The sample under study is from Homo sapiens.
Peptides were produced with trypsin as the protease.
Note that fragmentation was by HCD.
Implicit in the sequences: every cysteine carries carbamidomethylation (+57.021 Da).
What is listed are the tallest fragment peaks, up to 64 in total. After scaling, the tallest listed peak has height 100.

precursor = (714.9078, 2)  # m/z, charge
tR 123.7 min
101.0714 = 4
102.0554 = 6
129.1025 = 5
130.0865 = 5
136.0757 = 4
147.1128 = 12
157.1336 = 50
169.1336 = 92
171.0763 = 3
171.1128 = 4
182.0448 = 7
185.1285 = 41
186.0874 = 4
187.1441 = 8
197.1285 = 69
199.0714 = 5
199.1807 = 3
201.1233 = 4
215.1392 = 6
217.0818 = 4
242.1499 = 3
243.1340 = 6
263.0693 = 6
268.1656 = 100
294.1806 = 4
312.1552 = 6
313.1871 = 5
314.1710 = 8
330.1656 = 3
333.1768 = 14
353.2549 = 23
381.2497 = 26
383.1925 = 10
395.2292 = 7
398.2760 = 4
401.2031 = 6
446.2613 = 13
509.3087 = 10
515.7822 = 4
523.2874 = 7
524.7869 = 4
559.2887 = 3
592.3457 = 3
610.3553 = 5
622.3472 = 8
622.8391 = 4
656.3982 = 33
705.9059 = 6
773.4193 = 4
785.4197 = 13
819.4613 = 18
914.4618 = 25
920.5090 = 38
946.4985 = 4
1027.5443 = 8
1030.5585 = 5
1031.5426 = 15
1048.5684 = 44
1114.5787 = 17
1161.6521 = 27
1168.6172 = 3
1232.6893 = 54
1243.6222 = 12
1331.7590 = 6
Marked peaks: 268.17 b(3)+, 169.13 a(2)+, 197.13 b(2)+, 1232.69 y(11)+, 157.13 int AI-CO, 1048.57 y(9)+, 185.13 int AI, 920.51 y(8)+, 656.40 y(6)+, 1161.65 y(10)+, 381.25 b(4)+, 353.25 a(4)+, 819.46 y(7)+, 1031.54 y(9)-NH3+, 333.18 y(3)+, 446.26 y(4)+, 147.11 y(1)+, 509.31 b(5)+, 1331.76 y(12)+, 705.91 parent-H2O++, 102.06 E immonium, 129.10 y(1)-H2O+, 313.19 int AIQ, 610.36 b(6)+, 130.09 y(1)-NH3+, 1030.56 y(9)-H2O+, 101.07 Q immonium, 773.42 b(7)+, 515.78 y(9)-H2O++, 524.79 y(9)++, 171.11 int VA, 136.08 Y immonium, 242.15 int IQ, 592.35 b(6)-H2O+
Peptide: PVAIQTYPILGEK (prob. 0.99)
Modified residues: none
Theoretical neutral mass: 1427.8024 Da
Share of listed intensity explained: 78%
Cleavages seen: 10 of 12
Taxon: Homo sapiens
Order taken from the database: P8-I9, G11-E12